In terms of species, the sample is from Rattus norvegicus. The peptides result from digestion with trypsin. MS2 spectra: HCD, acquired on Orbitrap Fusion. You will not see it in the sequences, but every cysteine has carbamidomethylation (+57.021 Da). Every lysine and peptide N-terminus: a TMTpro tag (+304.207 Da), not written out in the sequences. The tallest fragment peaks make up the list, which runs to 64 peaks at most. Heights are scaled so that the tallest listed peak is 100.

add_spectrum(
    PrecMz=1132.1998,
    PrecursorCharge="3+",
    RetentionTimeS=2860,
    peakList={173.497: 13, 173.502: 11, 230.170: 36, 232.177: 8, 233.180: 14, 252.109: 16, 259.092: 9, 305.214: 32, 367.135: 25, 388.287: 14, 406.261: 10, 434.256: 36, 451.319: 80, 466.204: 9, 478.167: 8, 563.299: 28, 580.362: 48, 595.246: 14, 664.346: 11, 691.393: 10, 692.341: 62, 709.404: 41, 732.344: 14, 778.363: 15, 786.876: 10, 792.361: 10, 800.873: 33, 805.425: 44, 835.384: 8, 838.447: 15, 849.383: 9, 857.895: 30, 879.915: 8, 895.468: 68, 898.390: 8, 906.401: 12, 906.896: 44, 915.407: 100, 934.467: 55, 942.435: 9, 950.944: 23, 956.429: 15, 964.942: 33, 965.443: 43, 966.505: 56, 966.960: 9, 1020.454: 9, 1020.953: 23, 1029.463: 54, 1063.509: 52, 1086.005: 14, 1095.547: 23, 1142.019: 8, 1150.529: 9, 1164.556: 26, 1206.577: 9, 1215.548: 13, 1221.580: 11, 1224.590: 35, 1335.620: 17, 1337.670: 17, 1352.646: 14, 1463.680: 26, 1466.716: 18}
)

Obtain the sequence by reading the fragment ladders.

The precursor sits at m/z 1132.1998 with charge 3+, so the neutral mass is 3393.578 Da.

Starting from water plus a proton (19.018), the y series reads from the C-terminus:
y1 451.319: +432.301 = K(+304.21)
y2 580.362: +129.043 = E
y3 709.404: +129.042 = E
y4 838.447: +129.043 = E
y5 895.468: +57.021 = G
y6 966.505: +71.037 = A
y7 1095.547: +129.042 = E
y8 1224.590: +129.043 = E
y9 1337.670: +113.080 = L/I
y10 1466.716: +129.046 = E
Beyond the last y ion, up to the whole peptide (MH+): 1927.87 = an unread stretch

b series, read from the N-terminus, starting from a proton (1.007):
b1 434.256: +433.249 = E with the terminal +304.21
b2 563.299: +129.043 = E
b3 692.341: +129.042 = E
b4 805.425: +113.084 = L/I
b5 934.467: +129.042 = E
b6 1063.509: +129.042 = E
b7 1164.556: +101.047 = T
b8 1221.580: +57.024 = G
b9 1335.620: +114.040 = N
b10 1463.680: +128.060 = Q

Joining the ladders at b 1463.680 and y 1466.716: 465.20 = an unread stretch

Combined: EEELEETGNQ(465.20 Da)ELEEAGEEEK. These steps give only the mass of each gap. L = Leu or Ile.

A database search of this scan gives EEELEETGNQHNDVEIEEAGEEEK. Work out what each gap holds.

- HNDV: calculated 465.197, observed 465.20
Peptide mass: 3393.583 Da (calculated).

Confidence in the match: confident, 99%
Peak identities: 451.319: y1, 580.362: y2, 709.404: y3, 838.447: y4, 895.468: y5, 966.505: y6, 1095.547: y7, 1224.590: y8, 1337.670: y9, 1466.716: y10, 434.256: b1, 563.299: b2, 692.341: b3, 805.425: b4, 934.467: b5, 1063.509: b6, 1164.556: b7, 1221.580: b8, 1335.620: b9, 1463.680: b10, 800.873: b11++, 857.895: b12++, 915.407: b13++, 964.942: b14++, 1029.463: b15++, 1086.005: b16++, 1150.529: b17++, 691.393: y3-H2O, 1206.577: y8-H2O, 792.361: b11-NH3++, 849.383: b12-NH3++, 906.401: b13-H2O++, 906.896: b13-NH3++, 956.429: b14-NH3++, 1020.454: b15-H2O++, 1020.953: b15-NH3++, 1142.019: b17-NH3++, 406.261: a1, 664.346: a3, 252.109: internal-HN, 259.092: internal-EE, 367.135: internal-HND, 466.204: internal-HNDV, 305.214: tag ion, 965.443: b14++ isotope